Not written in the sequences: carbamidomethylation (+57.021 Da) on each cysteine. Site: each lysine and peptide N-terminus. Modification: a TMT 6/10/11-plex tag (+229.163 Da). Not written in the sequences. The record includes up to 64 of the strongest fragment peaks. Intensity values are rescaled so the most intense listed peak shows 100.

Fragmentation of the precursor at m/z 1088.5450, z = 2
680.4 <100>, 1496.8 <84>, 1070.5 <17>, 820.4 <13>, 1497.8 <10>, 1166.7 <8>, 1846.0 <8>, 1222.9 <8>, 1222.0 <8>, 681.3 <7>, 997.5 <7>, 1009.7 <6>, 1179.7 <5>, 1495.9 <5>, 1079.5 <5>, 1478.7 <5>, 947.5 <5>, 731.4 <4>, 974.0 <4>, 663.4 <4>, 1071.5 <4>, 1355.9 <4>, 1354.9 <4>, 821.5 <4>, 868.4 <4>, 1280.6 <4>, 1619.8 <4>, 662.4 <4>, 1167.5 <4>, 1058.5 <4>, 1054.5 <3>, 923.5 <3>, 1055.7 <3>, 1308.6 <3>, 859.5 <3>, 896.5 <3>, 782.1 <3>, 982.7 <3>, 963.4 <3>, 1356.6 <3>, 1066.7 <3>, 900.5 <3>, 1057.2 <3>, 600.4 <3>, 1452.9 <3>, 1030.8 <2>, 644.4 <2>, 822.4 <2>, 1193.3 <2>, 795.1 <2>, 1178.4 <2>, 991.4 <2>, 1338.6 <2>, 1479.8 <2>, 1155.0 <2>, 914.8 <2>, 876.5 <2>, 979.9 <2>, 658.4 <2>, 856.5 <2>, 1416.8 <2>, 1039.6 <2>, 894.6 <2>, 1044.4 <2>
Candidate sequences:
- TPESSHEGLITDPHSPSR (prob. 0.99)
Mods: only the fixed ones
Chemical formula: C89[13C]4H147N26[15N]O33
Precursor mass error: -0.2 ppm
Matched intensity: 61%
Bond coverage: 9 of 17
Source protein: Endothelin-converting enzyme 1 (ECE1, P42892)
Protein's organism: Homo sapiens
Labelled peaks:
m/z 644.4: b4
m/z 662.4: y6-H2O
m/z 663.4: y6-NH3
m/z 680.4: y6
m/z 681.3: y6 iso1
m/z 731.4: b5
m/z 868.4: b6
m/z 896.5: y8
m/z 923.5: y17^2+
m/z 997.5: b7
m/z 1054.5: b8
m/z 1179.7: y11
m/z 1280.6: b10
m/z 1308.6: y12
m/z 1478.7: b12-H2O
m/z 1479.8: b12-H2O iso1
m/z 1496.8: b12
m/z 1497.8: b12 iso1
m/z 1619.8: y15
m/z 1846.0: y17

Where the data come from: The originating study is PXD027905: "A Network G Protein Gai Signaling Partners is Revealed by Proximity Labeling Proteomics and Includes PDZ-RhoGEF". Organism of origin: Homo sapiens. Enzymatic digestion was performed using trypsin. Fragmentation: CID; instrument: Orbitrap Fusion. Fragment masses are of low resolution, good to about 0.5 m/z.